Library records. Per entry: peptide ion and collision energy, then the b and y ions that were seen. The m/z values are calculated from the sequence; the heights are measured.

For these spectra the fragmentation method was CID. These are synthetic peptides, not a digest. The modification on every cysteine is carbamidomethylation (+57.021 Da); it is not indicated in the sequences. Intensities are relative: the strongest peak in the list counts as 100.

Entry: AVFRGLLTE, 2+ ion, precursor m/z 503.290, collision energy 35
148.0604 11 y1
171.1128 7 b2
249.1081 61 y2
318.1812 2 b3
344.7030 1 y6++
362.1922 24 y3
379.2396 1 b7++
418.2372 13 y7++
429.7634 28 b8++
467.7715 3 y8++
474.2823 29 b4
475.2762 23 y4
531.3038 2 b5
532.2977 7 y5
644.3879 43 b6
688.3988 6 y6
757.4719 100 b7
835.4672 32 y7
858.5196 56 b8

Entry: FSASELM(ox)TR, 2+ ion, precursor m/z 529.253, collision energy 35
175.1190 3 y1
235.1077 29 b2
276.1666 19 y2
306.1448 5 b3
393.1768 10 b4
412.2025 21 y7++
423.2020 48 y3
455.7186 5 y8++
522.2195 13 b5
536.2861 43 y4
635.3035 9 b6
665.3287 39 y5
752.3607 69 y6
782.3389 11 b7
823.3978 100 y7
883.3866 4 b8
910.4299 15 y8

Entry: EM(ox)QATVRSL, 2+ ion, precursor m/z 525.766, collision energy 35
219.1339 18 y2
277.0853 7 b2
288.1792 8 y5++
375.2350 100 y3
387.7271 18 y7++
405.1439 4 b3
416.7027 22 b7++
460.2187 47 b8++
461.2448 8 y8++
474.3035 62 y4
476.1810 11 b4
575.3511 82 y5
577.2286 2 b5
646.3882 24 y6
676.2971 5 b6
774.4468 25 y7
832.3982 10 b7
919.4302 12 b8
921.4822 3 y8

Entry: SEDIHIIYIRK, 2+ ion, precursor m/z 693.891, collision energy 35
217.0819 5 b2
303.2139 8 y2
332.1089 35 b3
346.7263 5 y5++
348.1716 13 b6++
403.2683 8 y6++
416.2980 13 y3
445.1929 7 b4
471.7978 52 y7++
486.2453 5 b8++
528.3398 60 y8++
579.3613 84 y4
582.2518 81 b5
585.8533 67 y9++
620.8379 71 b10++
650.3746 45 y10++
805.5294 100 y6
808.4199 39 b7
942.5883 71 y7
971.4833 16 b8
1055.6724 1 y8
1084.5674 16 b9
1170.6993 8 y9
1240.6685 13 b10

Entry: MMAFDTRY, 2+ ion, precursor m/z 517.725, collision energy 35
182.0812 4 y1
263.0883 31 b2
334.1254 24 b3
338.1823 2 y2
386.6848 3 y6++
427.1884 10 b7++
439.2299 17 y3
452.2051 3 y7++
481.1938 6 b4
554.2569 21 y4
596.2207 9 b5
701.3253 32 y5
772.3624 100 y6
853.3695 9 b7
903.4029 9 y7

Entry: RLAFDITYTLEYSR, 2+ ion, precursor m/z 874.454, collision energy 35
262.1510 2 y2
270.1924 1 b2
341.2296 1 b3
409.2320 2 b7++
425.2143 20 y3
466.2296 2 y7++
488.2980 13 b4
516.7535 12 y8++
541.2875 2 b9++
554.2569 1 y4
573.2955 1 y9++
603.3250 91 b5
630.8090 6 y10++
662.3508 4 b11++
667.3409 5 y5
704.3432 11 y11++
716.4090 9 b6
739.8618 100 y12++
768.3887 6 y6
787.3985 2 b13++
796.4037 4 y13++
817.4567 13 b7
931.4520 5 y7
980.5200 5 b8
1032.4996 10 y8
1081.5676 7 b9
1145.5837 90 y9
1194.6517 7 b10
1260.6107 5 y10
1323.6943 20 b11
1407.6791 2 y11
1478.7162 5 y12
1486.7577 1 b12
1573.7897 5 b13
1591.8003 7 y13